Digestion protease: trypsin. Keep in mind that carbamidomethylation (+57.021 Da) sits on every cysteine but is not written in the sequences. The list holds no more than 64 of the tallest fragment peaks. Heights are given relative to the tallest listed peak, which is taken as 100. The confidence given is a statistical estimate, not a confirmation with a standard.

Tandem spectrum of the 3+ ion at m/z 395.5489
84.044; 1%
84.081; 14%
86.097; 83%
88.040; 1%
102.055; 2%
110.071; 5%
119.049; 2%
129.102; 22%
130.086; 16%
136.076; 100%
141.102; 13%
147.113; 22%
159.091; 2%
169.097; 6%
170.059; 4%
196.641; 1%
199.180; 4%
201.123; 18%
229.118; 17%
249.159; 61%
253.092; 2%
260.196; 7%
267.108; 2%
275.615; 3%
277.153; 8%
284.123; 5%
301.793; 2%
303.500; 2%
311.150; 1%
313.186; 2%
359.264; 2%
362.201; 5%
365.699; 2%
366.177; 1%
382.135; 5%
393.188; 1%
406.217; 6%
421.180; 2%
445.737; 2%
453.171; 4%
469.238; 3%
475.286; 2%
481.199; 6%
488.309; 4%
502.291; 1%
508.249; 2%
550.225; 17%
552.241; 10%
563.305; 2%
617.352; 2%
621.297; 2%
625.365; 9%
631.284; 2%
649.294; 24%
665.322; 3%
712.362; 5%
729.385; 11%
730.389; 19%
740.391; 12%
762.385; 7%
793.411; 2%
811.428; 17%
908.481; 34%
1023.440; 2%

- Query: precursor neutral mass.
  Multiplying (m/z − 1.00728) by 3 gives a neutral mass of 1183.625 Da.

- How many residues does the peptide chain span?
  It contains 10 residues.

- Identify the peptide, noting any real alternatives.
    YLPADHEVIK, firm

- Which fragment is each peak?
  84.044: E-H2O immonium | 84.081: K-NH3 immonium | 86.097: L/I immonium | 88.040: D immonium | 102.055: E immonium | 110.071: H immonium | 129.102: y1-H2O | 130.086: y1-NH3 | 136.076: Y immonium | 141.102: internal PA-CO | 147.113: y1 | 169.097: internal PA | 201.123: internal EV-CO | 229.118: internal EV | 249.159: a2 | 253.092: internal DH | 260.196: y2 | 267.108: internal HE | 277.153: b2 | 284.123: internal PAD | 303.500: y8+++ | 313.186: y5++ | 359.264: y3 | 366.177: internal HEV | 382.135: internal DHE | 406.217: y7++ | 421.180: internal PADH | 445.737: y8-H2O++ | 453.171: internal ADHE | 481.199: internal DHEV | 488.309: y4 | 550.225: internal PADHE | 625.365: y5 | 649.294: internal PADHEV | 740.391: y6 | 793.411: y7-H2O | 811.428: y7 | 908.481: y8